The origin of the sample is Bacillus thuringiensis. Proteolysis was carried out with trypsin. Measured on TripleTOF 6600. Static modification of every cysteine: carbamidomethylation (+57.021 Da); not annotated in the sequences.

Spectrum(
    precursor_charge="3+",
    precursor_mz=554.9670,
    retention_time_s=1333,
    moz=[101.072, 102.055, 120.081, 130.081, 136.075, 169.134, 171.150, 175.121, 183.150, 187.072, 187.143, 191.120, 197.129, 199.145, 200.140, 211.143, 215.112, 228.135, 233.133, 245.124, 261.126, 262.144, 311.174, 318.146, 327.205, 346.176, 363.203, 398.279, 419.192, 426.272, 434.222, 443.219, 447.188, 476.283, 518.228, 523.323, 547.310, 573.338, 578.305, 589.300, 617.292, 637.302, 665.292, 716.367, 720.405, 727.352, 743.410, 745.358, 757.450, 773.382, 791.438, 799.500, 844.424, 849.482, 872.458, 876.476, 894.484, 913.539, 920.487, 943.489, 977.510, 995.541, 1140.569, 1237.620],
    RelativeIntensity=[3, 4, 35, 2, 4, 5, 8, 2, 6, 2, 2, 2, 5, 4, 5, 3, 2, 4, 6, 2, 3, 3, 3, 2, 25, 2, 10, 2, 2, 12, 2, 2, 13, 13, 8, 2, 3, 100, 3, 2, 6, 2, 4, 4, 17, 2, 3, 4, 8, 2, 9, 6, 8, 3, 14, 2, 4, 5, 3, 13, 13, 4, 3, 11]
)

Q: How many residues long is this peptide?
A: 15 residues long.

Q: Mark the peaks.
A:
y1+ +R 175.12
y3+ +TS 363.20
y4+ +L 476.28
y5+ +P 573.34
y6+ +F 720.41
y7+ +A 791.44
y8+ +E 920.49
y9+ +G 977.51
y10+ +Y 1140.57
y11+ +P 1237.62
b2+ +VV 199.15
b3+ +Q 327.21
b4+ +V 426.27
b5+ +P 523.32
b7+ +YG 743.41
b8+ +E 872.46
b9+ +A 943.49
y2-NH3+ 245.12
y3-NH3+ 346.18
a2+ 171.15
a4+ 398.28
int(VP-CO) 169.13
int(PL-CO) 183.15
int(GE) 187.07
int(VP) 197.13
int(VQ-CO) 200.14
int(PL) 211.14
int(VQ) 228.14
int(PY) 261.13
int(PYG) 318.15
int(PYGE) 447.19
int(PYGEA) 518.23
int(PYGEAF) 665.29
immonium Q 101.07
immonium E 102.06
immonium F 120.08
immonium Y 136.08

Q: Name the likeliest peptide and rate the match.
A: VVQVPYGEAFPLTSR (prob. 99%)

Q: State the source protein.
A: Pesticidal crystal protein Cry5Ba (cry5Ba, Q45712), residues 911 to 925 (not unique: other genes encoding it, 1).

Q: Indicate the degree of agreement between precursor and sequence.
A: We calculate m/z 554.9665, so the error is +0.9 ppm.